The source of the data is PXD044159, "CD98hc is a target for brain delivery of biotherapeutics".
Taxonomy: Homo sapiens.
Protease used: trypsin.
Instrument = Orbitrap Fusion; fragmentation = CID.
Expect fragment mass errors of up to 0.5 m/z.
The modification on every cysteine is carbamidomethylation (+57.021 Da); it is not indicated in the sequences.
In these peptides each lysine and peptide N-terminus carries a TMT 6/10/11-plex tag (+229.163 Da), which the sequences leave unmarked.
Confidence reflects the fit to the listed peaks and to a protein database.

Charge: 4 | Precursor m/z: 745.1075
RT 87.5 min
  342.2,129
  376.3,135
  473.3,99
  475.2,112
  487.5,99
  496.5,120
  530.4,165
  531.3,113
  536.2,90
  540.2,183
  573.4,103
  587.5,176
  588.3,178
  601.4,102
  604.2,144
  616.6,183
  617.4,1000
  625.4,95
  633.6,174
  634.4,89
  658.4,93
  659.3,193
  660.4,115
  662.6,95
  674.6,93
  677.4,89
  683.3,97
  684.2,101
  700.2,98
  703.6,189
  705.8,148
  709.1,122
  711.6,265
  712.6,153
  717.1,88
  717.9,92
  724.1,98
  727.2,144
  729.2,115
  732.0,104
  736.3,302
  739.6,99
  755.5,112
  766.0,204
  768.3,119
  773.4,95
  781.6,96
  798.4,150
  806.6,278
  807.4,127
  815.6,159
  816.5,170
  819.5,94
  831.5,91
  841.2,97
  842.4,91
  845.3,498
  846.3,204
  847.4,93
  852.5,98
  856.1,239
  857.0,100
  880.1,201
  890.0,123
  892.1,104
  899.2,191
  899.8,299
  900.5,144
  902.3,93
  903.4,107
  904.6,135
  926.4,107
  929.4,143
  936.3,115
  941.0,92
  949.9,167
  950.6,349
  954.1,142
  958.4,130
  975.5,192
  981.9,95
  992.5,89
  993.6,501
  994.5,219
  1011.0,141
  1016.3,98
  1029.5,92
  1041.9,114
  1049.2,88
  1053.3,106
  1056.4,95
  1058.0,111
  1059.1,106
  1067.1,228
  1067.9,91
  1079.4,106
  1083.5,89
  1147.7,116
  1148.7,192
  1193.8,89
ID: ADDGAGEFSTSVTRPSVLCDGQWHR, 99%
Modifications: only the fixed ones
Formula: C123[13C]4H194N37[15N]O43S
Theoretical neutral mass: 2976.3987 Da
Mass error: +0.7 ppm
Protein: Laminin subunit alpha-5 (LAMA5, O15230)
Precursor neutral mass: 2976.401 Da
Order not shown by the fragments: A1-G4, G6-E7, T10-S11, T13-S16, G21-R25
What each peak is: 683.3 (y5), 798.4 (y6), 958.4 (y7), 806.6 (y13^2), 856.1 (y14^2), 993.6 (y17^2), 1067.1 (y18^2), 588.3 (b4), 659.3 (b5), 845.3 (b7), 992.5 (b8), 1079.4 (b9), 904.6 (b16^2), 954.1 (b17^2), 846.3 (b7 iso1)